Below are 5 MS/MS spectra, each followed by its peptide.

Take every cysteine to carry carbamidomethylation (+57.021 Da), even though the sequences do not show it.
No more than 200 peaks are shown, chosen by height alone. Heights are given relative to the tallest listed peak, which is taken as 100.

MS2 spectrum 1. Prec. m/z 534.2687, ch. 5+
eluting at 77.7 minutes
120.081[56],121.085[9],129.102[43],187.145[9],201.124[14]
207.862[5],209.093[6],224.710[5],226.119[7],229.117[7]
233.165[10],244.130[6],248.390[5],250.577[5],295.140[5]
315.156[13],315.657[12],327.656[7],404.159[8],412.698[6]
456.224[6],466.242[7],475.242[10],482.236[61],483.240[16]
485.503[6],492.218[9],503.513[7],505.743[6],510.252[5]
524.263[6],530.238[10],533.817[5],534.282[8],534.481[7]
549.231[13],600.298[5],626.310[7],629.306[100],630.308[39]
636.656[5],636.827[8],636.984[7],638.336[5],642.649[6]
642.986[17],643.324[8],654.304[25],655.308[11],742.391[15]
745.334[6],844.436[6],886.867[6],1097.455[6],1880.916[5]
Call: DKCIHPACN(deam)NKPKFITLFGRSY [0.85]; alternatively something else [0.15]
Mass error: -1.0 ppm; Bonds covered: 7 of 21; Protein's organism: Trichoplusia ni
Peak labels:
120.081,imm. F
121.085,imm. F M+1
226.119,b2-H2O
244.130,b2
315.156,y5 2+
327.656,b5 2+
404.159,b3
482.236,y4
483.240,y4 M+1
549.231,b9 2+
626.310,a5
629.306,y5
630.308,y5 M+1
642.649,b16 3+
654.304,b5
655.308,b5 M+1
742.391,y6
1097.455,b9

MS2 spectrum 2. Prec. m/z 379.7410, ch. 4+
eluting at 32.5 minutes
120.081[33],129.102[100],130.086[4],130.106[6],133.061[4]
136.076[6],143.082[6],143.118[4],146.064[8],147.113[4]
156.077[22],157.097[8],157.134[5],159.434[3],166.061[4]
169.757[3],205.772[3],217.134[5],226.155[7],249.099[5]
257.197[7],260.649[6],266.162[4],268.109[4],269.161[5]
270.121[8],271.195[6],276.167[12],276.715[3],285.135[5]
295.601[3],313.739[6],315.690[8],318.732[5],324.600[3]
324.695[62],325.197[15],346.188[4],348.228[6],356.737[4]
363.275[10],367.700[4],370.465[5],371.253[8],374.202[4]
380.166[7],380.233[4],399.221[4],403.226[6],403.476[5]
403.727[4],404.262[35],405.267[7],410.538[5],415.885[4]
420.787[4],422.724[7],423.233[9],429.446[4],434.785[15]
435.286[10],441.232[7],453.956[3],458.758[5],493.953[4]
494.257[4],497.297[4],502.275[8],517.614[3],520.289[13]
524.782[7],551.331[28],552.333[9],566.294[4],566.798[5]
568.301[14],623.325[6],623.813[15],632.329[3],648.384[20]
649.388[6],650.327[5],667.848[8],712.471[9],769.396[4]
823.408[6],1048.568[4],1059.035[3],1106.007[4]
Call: GVKKKIVDPFTRK [0.99]
Mass error: +3.4 ppm; Bonds covered: 6 of 12; Protein's organism: Trichoplusia ni; Specificity: one end was not made by the enzyme
Peak labels:
120.081,imm. F
129.102,a2
130.086,y1-NH3
130.106,a2 M+1
147.113,y1
157.097,b2
257.197,a3
271.195,b5 2+
276.167,y4 2+
315.690,y5-H2O 2+
318.732,b6-H2O 2+
324.695,y5 2+
325.197,y5 2+ M+1
404.262,y3
405.267,y3 M+1
423.233,y7-NH3 2+
434.785,b8 2+
435.286,b8 2+ M+1
453.956,y11 3+
502.275,PFTR internal
551.331,y4
552.333,y4 M+1
648.384,y5
649.388,y5 M+1

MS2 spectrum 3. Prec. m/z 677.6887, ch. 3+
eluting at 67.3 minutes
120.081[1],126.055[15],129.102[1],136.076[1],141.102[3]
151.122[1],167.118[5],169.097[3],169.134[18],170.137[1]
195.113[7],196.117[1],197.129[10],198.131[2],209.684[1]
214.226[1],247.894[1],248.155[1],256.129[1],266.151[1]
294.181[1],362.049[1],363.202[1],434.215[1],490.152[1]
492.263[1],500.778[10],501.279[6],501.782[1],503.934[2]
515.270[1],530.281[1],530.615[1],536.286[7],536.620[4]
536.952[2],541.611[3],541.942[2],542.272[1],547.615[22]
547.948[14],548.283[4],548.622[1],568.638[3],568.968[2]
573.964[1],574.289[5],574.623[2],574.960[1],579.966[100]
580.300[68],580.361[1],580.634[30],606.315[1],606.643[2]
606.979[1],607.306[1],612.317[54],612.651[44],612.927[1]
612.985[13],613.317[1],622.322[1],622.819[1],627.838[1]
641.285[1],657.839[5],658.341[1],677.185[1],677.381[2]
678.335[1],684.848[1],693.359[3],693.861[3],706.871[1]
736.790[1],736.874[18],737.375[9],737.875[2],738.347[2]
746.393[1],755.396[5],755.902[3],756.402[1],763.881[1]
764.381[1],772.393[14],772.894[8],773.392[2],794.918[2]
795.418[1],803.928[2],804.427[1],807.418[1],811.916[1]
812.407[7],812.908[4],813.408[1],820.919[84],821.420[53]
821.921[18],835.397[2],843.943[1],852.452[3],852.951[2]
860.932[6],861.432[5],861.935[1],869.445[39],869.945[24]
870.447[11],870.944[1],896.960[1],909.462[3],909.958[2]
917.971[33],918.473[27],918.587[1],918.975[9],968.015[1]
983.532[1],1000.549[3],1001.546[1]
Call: PVPPPASAANEPNAKRQRM [0.99]
Mass error: -1.8 ppm; Bonds covered: 10 of 18; Protein's organism: Trichoplusia ni; Specificity: one end was not made by the enzyme
Peak labels:
141.102,PA-CO internal
167.118,PP-CO internal
169.097,PA internal
169.134,a2
170.137,a2 M+1
195.113,PP internal
196.117,PP internal M+1
197.129,b2
198.131,b2 M+1
256.129,PAS internal
266.151,PPA internal
294.181,b3
363.202,PPPA internal
434.215,y3
492.263,y8-NH3 2+
500.778,y8 2+
501.279,y8 2+ M+1
501.782,y8 2+ M+2
579.966,y16 3+
580.300,y16 3+ M+1
580.634,y16 3+ M+2
612.317,y17 3+
612.651,y17 3+ M+1
612.985,y17 3+ M+2
613.317,y17 3+ M+3
622.322,y10 2+
622.819,y10 2+ M+1
657.839,y11 2+
658.341,y11 2+ M+1
684.848,y12-NH3 2+
693.359,y12 2+
693.861,y12 2+ M+1
736.874,y13 2+
737.375,y13 2+ M+1
737.875,y13 2+ M+2
763.881,y14-NH3 2+
764.381,y14-NH3 2+ M+1
772.393,y14 2+
772.894,y14 2+ M+1
773.392,y14 2+ M+2
811.916,y15-H2O 2+
812.407,y15-NH3 2+
812.908,y15-NH3 2+ M+1
813.408,y15-NH3 2+ M+2
820.919,y15 2+
821.420,y15 2+ M+1
821.921,y15 2+ M+2
860.932,y16-NH3 2+
861.432,y16-NH3 2+ M+1
861.935,y16-NH3 2+ M+2
869.445,y16 2+
869.945,y16 2+ M+1
870.447,y16 2+ M+2
870.944,y16 2+ M+3
909.462,y17-NH3 2+
909.958,y17-NH3 2+ M+1
917.971,y17 2+
918.473,y17 2+ M+1
918.975,y17 2+ M+2
1000.549,y8
1001.546,y8 M+1

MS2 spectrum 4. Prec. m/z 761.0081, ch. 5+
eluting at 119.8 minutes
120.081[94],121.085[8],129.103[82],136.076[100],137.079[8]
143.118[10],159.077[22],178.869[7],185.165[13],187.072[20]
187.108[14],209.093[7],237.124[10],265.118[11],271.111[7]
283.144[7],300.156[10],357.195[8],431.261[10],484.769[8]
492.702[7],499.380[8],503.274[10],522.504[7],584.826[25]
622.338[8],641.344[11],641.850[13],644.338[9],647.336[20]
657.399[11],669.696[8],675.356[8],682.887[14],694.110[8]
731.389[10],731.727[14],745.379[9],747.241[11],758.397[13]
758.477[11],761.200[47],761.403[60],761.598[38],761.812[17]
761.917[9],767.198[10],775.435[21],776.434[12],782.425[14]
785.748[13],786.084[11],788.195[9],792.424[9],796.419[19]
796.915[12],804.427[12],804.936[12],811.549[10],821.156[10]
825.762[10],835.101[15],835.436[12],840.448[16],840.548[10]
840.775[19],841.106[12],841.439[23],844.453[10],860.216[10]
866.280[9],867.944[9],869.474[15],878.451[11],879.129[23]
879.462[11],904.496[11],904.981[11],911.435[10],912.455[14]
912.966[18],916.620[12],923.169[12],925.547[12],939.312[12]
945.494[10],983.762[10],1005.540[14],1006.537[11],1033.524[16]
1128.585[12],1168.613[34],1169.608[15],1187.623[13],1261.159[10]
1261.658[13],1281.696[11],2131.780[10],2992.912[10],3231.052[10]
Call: DAIQKHFKSLPVNEKEIMTYFIYMVKTN(deam)GNKL [0.85]; alternatively something else [0.15]
Mass error: +9.5 ppm; Bonds covered: 17 of 31; Protein's organism: Trichoplusia ni
Peak labels:
120.081,imm. F
121.085,imm. F M+1
136.076,imm. Y
137.079,imm. Y M+1
159.077,a2
187.072,b2
237.124,TY-CO internal
265.118,TY internal
300.156,b3
431.261,y4
484.769,b8 2+
503.274,y9 2+
584.826,b10 2+
622.338,b16 3+
641.344,y11 2+
641.850,y11 2+ M+1
647.336,y6
675.356,b6-H2O
682.887,b12 2+
731.389,b13-NH3 2+
758.397,y7-NH3
775.435,y7
776.434,y7 M+1
796.419,y13 2+
796.915,y13 2+ M+1
804.427,b14 2+
804.936,b14 2+ M+1
840.448,b7
878.451,b22 3+
912.455,y15 2+
1005.540,y9
1006.537,y9 M+1
1033.524,y17 2+
1168.613,y10
1169.608,y10 M+1
1281.696,y11

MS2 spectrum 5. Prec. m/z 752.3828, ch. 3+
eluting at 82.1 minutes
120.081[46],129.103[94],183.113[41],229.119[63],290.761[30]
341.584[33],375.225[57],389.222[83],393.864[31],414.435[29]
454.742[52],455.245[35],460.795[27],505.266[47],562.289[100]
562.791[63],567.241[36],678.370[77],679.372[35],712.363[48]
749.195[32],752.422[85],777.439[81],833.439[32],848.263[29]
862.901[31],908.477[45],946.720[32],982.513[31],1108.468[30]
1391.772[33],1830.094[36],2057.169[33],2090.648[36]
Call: AAELRHVMTNLGEKLTDEEV [0.90]
Mass error: +0.1 ppm; Bonds covered: 5 of 19; Protein's organism: Trichoplusia ni; Specificity: one end was not made by the enzyme
Peak labels:
229.119,y2-H2O
389.222,b7 2+
454.742,b8 2+
455.245,b8 2+ M+1
505.266,b9 2+
562.289,b10 2+
562.791,b10 2+ M+1
678.370,b6
679.372,b6 M+1
777.439,b7
908.477,b8

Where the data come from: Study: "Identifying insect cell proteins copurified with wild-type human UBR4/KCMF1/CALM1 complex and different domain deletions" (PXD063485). Derived from Trichoplusia ni. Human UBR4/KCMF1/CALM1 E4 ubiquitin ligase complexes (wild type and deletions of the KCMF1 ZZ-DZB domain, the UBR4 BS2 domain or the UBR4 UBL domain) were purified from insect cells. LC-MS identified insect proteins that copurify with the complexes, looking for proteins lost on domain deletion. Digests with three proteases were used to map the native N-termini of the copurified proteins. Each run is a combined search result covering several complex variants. Sample details: strain: High Five cells; material: purified recombinant human UBR4/KCMF1/CALM1 complex with copurified insect proteins; extract: HisTrap affinity and size-exclusion purification. The protease here was Asp-N. The measurements used Orbitrap Exploris 480 as the mass spectrometer and HCD for fragmentation.